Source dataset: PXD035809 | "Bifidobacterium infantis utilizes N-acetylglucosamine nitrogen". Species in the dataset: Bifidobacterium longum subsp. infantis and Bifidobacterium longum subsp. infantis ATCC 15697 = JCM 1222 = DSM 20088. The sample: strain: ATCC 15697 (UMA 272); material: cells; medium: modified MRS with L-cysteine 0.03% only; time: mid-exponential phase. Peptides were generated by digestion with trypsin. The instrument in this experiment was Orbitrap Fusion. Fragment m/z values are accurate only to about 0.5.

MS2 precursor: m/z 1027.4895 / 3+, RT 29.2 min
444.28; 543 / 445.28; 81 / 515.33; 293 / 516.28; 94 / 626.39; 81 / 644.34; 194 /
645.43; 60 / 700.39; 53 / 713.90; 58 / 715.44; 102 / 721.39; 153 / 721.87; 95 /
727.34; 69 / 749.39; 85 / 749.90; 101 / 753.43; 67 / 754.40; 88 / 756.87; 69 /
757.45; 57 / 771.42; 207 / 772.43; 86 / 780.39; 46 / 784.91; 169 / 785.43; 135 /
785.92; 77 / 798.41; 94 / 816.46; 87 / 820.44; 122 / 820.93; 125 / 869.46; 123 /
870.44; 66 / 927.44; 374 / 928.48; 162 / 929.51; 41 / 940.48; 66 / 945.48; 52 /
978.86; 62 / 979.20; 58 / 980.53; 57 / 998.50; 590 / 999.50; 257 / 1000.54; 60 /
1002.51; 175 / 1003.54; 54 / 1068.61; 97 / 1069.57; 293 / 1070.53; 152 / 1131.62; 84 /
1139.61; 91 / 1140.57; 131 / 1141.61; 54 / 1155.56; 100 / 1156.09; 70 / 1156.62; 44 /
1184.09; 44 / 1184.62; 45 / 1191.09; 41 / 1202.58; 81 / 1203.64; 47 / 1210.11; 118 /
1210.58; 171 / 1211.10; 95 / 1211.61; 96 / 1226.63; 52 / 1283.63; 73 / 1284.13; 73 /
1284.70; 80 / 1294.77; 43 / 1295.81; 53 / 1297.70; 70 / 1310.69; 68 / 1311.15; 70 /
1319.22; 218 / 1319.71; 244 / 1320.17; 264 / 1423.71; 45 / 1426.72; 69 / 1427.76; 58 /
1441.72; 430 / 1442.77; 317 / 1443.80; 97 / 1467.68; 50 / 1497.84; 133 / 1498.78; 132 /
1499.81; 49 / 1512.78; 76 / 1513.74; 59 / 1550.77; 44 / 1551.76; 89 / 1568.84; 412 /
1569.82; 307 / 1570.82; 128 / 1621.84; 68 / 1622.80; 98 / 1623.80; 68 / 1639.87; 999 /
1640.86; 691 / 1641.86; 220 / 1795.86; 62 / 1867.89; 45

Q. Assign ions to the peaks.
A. 444.28 y4; 515.33 y5 +A; 644.34 y6 +E; 715.44 y7 +A; 816.46 y8 +T; 945.48 y9 +E; 1002.51 y10 +G; 1131.62 y11 +E; 1202.58 y12 +A; 1441.72 y15 +PAA; 721.39 y15^2; 1512.78 y16 +A; 756.87 y16^2; 1155.56 y25^2; 1191.09 y26^2 +A; 700.39 b6; 771.42 b7 +A; 1139.61 b11; 1226.63 b12 +S; 1297.70 b13 +A; 1426.72 b14 +E; 1497.84 b15 +A; 749.39 b15^2; 1568.84 b16 +A; 784.91 b16^2; 1639.87 b17 +A; 820.44 b17^2; 1283.63 b27^2; 1319.22 b28^2 +A; 626.39 y6-H2O; 798.41 y8-H2O; 1184.62 y12-H2O; 1423.71 y15-H2O; 753.43 b7-H2O; 754.40 b7-NH3; 1550.77 b16-H2O; 1551.76 b16-NH3; 1621.84 b17-H2O; 1622.80 b17-NH3; 1210.11 b26-H2O^2; 927.44 y9-H2O or y20^2; 1068.61 b10 or b23^2; 445.28 y4 iso1; 516.28 y5 iso1; 645.43 y6 iso1; 772.43 b7 iso1; 1003.54 y10 iso1; 1203.64 y12 iso1; 1427.76 b14 iso1; 1442.77 y15 iso1; 1498.78 b15 iso1; 1513.74 y16 iso1; 1569.82 b16 iso1; 1623.80 b17-NH3 iso1; 1640.86 b17 iso1

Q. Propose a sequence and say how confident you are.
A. ELLTNEAPAEASAEAAAPAAAEGETAEAPKAE
Posterior probability: 99%
Other candidates: none in contention